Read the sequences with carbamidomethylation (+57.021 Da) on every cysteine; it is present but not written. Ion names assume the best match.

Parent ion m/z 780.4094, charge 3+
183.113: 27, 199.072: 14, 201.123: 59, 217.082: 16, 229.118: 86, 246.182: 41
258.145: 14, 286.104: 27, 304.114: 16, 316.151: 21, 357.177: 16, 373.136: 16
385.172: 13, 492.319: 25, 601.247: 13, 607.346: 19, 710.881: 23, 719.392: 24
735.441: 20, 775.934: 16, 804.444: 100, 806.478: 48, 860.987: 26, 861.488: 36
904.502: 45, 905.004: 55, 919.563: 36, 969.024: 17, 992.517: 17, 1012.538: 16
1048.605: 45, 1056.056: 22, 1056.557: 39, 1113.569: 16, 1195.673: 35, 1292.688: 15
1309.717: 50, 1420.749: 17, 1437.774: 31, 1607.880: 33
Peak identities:
y2 +VK	246.182
y4 +FV	492.319
y5 +D	607.346
y6 +K	735.441
y7 +A	806.478
y8 +I	919.563
y9 +E	1048.605
y10 +F	1195.673
y11 +N	1309.717
y12 +Q	1437.774
y12(2+)	719.392
y13(2+) +L	775.934
y14 +G	1607.880
y14(2+)	804.444
y15(2+) +I	860.987
y16(2+) +S	904.502
y17(2+) +E	969.024
y18(2+) +S	1012.538
y19(2+) +S	1056.056
y20(2+) +D	1113.569
b2 +LD	229.118
b3 +S	316.151
y11-NH3	1292.688
y12-NH3	1420.749
y12-NH3(2+)	710.881
b4-H2O	385.172
b6-H2O	601.247
a2	201.123
SE-H2O internal	199.072
SE internal	217.082
SIG internal	258.145
SSE-H2O internal	286.104
SSE internal	304.114
y15(2+)+i	861.488
y16(2+)+i	905.004
y19(2+)+i	1056.557
Hits:
1. LDSSESIGLQNFEIAKDFVVK	99%
Modified residues: none
Elemental formula: C105H167N25O35
Calculated mass: 2338.2056 Da
Cleavages seen: 18 of 20
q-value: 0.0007
Protein match: Collagen alpha-1(VI) chain (COL6A1, P12109)
Neutral mass: 2338.206 Da
Termini: one end was not made by the enzyme
Residues whose order the peaks leave open: F18-V19, V20-K21

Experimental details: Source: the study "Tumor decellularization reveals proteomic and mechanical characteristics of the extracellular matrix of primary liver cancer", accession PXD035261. Species of origin: Homo sapiens. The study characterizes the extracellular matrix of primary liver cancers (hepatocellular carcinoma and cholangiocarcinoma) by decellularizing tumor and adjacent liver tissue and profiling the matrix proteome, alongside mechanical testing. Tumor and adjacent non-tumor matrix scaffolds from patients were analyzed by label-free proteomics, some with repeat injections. Digestion of the proteins employed trypsin. Fragmentation by HCD; spectra measured on Orbitrap Fusion Lumos.